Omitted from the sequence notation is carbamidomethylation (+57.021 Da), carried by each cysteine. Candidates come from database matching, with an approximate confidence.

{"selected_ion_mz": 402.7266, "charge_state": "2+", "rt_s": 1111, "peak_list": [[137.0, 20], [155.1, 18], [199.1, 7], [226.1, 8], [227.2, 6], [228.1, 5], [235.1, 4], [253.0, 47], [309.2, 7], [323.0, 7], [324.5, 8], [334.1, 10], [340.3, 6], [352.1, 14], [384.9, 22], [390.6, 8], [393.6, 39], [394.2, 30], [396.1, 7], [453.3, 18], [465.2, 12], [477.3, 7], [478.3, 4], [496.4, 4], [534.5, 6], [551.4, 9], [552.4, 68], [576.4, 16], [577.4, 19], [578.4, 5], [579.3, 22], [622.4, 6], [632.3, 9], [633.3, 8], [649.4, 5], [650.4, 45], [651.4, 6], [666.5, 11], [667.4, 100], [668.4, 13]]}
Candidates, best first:
1) HDVLNAK[+8.0142] (near certain, 99%)
Formula: C28[13C]6H57N9[15N]2O11
Organism: Staphylococcus aureus
Observed mass: 803.439 Da
Identified fragments: y1-H2O 137.0, y1 155.1, y2 226.1, b2-H2O 235.1, b2 253.0, b3-H2O 334.1, y3 340.3, b3 352.1, prec-H2O^2 393.6, y4 453.3, b4 465.2, y5 552.4, b5 579.3, b6-H2O 632.3, y6-H2O 649.4, b6 650.4, b6 13C 651.4, y6 667.4, y6 13C 668.4

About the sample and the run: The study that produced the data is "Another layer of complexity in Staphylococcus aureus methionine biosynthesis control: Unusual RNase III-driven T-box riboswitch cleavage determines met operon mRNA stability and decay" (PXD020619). The specimen is from Staphylococcus aureus subsp. aureus str. Newman. Proteolysis was carried out with trypsin. Fragmentation = CID. Fragment masses are of low resolution, good to about 0.5 m/z.